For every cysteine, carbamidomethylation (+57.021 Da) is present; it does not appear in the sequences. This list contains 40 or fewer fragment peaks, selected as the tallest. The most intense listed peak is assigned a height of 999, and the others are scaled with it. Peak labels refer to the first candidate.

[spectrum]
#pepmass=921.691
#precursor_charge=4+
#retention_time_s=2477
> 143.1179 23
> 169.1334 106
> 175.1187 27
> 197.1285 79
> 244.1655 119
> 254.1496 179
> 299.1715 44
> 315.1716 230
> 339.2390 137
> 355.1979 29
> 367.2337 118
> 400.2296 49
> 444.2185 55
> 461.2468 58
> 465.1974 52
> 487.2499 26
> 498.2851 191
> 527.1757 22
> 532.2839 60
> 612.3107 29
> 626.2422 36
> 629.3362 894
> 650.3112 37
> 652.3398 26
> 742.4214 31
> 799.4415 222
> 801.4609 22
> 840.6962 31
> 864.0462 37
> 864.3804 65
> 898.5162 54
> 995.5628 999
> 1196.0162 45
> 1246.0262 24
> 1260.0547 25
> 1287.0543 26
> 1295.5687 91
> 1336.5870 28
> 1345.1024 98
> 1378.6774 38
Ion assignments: 175.1187 -> y1, 461.2468 -> y4, 532.2839 -> y5, 629.3362 -> y6, 315.1716 -> y6++, 742.4214 -> y7, 799.4415 -> y8, 898.5162 -> y9, 995.5628 -> y10, 498.2851 -> y10++, 1260.0547 -> b22++, 1295.5687 -> b23++, 1345.1024 -> b24++, 444.2185 -> y4-NH3, 612.3107 -> y6-NH3, 1287.0543 -> b23-NH3++, 1336.5870 -> b24-NH3++, 169.1334 -> VP-CO internal, 197.1285 -> VP internal, 254.1496 -> PVG internal, 299.1715 -> QGL internal, 355.1979 -> EPK internal, 367.2337 -> AVPV internal, 652.3398 -> PQQGLQ internal
Likeliest peptide: [Carbamyl]-PGACVCYNEPKVTTSCPQQGLQAVPVGIPAASQR (90%)
Bond coverage: 10 of 33
Order taken from the database: P1-Q22, A31-Q33

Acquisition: Organism: Homo sapiens. Ions fragmented via HCD.